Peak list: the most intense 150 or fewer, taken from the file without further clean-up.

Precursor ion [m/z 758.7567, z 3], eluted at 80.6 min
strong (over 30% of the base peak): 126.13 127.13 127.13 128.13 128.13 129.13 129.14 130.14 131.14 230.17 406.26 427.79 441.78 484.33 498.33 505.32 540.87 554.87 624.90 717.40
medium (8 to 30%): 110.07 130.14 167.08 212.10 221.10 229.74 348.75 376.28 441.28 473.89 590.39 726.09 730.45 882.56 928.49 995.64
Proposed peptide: (+229.16)-K(+229.16)HSAILAS(+79.97)PNPDEK(+229.16)
Estimated confidence: 0.99
Elemental formula: C89[13C]12H168N22[15N]3O31P; Calculated mass: 2273.2389 Da; Mass error: +4.1 ppm; Intensity explained: 87%; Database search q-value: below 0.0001; Protein's organism: Mus musculus; Observed mass: 2273.248 Da
Ions assigned: 441.78 b4++, 717.40 y4, 498.33 b5++, 127.13 reporter ion, 127.13 reporter ion, 129.14 reporter ion, 129.13 reporter ion, 128.13 reporter ion, 230.17 intact tag, 505.32 y2, 554.87 b6++, 126.13 reporter ion, 131.14 reporter ion, 406.26 b3++, 128.13 reporter ion, 624.90 b8-H3PO4++, 130.14 reporter ion, 726.09 parent-H3PO4+++, 376.28 y1, 995.64 b5, 730.45 b10-H3PO4++, 928.49 y6, 590.39 b7++, 130.14 reporter ion, 212.10 int. PN, 882.56 b4, 110.07 imm(H)

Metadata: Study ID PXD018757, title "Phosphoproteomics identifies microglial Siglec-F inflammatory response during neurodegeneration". Source species: Mus musculus. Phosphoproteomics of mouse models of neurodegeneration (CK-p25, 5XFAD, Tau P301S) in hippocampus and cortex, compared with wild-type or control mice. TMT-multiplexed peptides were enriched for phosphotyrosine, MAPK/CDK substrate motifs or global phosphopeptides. Experimental condition: method: TMT labelled, phosphopeptide enrichment, LC-MS/MS. Peptides were produced with trypsin as the protease. The data were collected using HCD fragmentation.